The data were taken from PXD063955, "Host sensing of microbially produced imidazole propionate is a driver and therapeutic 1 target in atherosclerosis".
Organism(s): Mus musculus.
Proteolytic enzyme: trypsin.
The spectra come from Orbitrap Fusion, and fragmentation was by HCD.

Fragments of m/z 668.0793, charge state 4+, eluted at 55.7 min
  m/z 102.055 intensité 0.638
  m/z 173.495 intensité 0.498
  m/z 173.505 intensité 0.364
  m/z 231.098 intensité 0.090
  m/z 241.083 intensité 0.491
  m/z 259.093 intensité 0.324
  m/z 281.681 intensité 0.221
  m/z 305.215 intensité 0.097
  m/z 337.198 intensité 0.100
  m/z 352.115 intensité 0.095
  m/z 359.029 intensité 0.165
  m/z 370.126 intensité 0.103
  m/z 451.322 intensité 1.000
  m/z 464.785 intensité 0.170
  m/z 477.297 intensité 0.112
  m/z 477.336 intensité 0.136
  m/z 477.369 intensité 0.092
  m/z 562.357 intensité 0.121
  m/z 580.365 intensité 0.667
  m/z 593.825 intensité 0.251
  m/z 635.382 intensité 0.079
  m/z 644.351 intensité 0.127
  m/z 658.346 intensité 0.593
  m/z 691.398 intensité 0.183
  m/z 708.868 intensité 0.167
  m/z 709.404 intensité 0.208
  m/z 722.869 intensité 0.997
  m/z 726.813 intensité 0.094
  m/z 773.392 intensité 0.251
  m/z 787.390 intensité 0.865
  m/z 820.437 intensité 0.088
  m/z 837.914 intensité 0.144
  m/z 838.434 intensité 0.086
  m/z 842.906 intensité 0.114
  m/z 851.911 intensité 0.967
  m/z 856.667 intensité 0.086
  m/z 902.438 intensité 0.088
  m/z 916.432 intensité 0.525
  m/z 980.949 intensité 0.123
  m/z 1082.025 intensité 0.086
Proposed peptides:
1) (tmtpro)-RLPEQEEEEEEEEEEK(tmtpro) - 99%
Modifications: a TMTpro tag on the N-terminus and a TMTpro tag on K16
Elemental formula: C99[13C]14H179N23[15N]4O46
Bonds covered: 10 of 15
From protein: Protein phosphatase 1F (Ppm1f, Q8CGA0)
Location: 96-111
Taxon: Mus musculus
Precursor neutral mass: 2668.288 Da
Stretches of unproven order: R1-Q5
Peak annotations:
  102.055 Imm-E
  231.098 int(EE-CO)
  241.083 int(EE-H2O)
  259.093 int(EE)
  281.681 y2-H2O²⁺
  305.215 cleaved tag
  451.322 y1
  464.785 b5²⁺
  562.357 y2-H2O
  580.365 y2
  593.825 b7²⁺
  658.346 b8²⁺
  691.398 y3-H2O
  709.404 y3
  722.869 b9²⁺
  787.390 b10²⁺
  820.437 y4-H2O
  842.906 b11-H2O²⁺
  851.911 b11²⁺
  916.432 b12²⁺
  980.949 b13²⁺